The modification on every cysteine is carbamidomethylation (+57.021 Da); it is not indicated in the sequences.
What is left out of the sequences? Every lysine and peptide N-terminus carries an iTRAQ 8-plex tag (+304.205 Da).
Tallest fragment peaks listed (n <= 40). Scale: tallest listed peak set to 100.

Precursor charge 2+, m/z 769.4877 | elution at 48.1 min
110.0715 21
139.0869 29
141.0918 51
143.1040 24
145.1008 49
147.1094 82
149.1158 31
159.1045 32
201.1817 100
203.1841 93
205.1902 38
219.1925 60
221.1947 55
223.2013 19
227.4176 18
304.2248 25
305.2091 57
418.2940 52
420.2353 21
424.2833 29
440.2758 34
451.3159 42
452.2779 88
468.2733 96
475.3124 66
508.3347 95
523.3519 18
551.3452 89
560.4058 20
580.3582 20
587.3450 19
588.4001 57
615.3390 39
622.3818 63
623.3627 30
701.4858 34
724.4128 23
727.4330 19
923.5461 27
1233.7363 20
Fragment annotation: 305.2091 intact tag | 418.2940 b1 | 451.3159 y1 | 475.3124 b2 | 508.3347 y2 | 560.4058 a3 | 588.4001 b3 | 623.3627 y3 | 701.4858 b4 | 724.4128 y4
ID: IGILITDGK, 0.98
Elemental formula: C56[13C]14H124N16[15N]2O19
Bond coverage: 8 of 8
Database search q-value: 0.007
Neutral mass: 1536.961 Da
Order not shown by the fragments: none

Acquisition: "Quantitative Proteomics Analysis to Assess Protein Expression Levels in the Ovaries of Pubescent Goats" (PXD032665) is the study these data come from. The sample was obtained from Capra hircus. Recorded for this sample: strain: Anhui white goat; material: ovary; itraq mix: prepubertal and pubertal ovaries. Protease used: trypsin. MS instrument: Q Exactive HF.